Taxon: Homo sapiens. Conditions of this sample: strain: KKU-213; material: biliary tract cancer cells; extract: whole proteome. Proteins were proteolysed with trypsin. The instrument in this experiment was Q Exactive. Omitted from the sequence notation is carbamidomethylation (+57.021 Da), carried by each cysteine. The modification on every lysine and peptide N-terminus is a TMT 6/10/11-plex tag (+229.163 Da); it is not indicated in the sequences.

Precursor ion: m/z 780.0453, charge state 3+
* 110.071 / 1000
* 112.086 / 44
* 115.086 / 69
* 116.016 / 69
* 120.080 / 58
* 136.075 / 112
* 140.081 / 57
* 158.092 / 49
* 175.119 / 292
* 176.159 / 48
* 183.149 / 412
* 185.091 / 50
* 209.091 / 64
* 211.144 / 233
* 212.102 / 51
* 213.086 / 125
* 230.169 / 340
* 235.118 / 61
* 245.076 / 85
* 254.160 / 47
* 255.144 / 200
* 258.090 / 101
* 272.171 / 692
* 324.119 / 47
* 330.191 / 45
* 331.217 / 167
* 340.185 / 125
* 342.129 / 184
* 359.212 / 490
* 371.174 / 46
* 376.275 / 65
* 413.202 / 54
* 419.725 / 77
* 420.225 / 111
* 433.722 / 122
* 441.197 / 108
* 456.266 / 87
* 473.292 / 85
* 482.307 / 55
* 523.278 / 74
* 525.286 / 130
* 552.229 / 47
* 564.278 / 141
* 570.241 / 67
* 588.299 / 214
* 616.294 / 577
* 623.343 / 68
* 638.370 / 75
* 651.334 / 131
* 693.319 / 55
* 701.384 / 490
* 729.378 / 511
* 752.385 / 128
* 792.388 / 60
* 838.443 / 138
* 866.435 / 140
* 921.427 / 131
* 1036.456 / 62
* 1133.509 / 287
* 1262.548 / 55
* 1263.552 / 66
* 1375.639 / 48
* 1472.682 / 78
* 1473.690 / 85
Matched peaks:
175.12,y1
272.17,y2
564.28,y4
693.32,y5
792.39,y6
921.43,y7
1036.46,y8
1133.51,y9
1262.55,y10
1375.64,y11
1472.68,y12
359.21,b1
456.27,b2
616.29,b3
729.38,b4
866.44,b5
433.72,b5^2
158.09,y1-NH3
254.16,y2-H2O
255.14,y2-NH3
331.22,a1
588.30,a3
701.38,a4
838.44,a5
183.15,int. PL-CO
185.09,int. PD-CO
211.14,int. PL
213.09,int. PD
235.12,int. HP
245.08,int. DE
258.09,int. PC
324.12,int. EPD-H2O
340.19,int. PLE
342.13,int. EPD
371.17,int. PCL
441.20,int. PDEV
570.24,int. PDEVE
110.07,immonium H
112.09,immonium R-NH3
136.08,immonium Y
230.17,intact tag
1263.55,y10 M+1
1473.69,y12 M+1
Sequence: EPCLHPLEPDEVEYEPR
Probability correct: 99%
Explained intensity: 84% | Bond coverage: 15 of 16 | Protein match: Leucyl-cystinyl aminopeptidase (LNPEP, Q9UIQ6) | Residues: 33-49 | Organism: Homo sapiens | Order not fixed by the main ion series: Y14-E15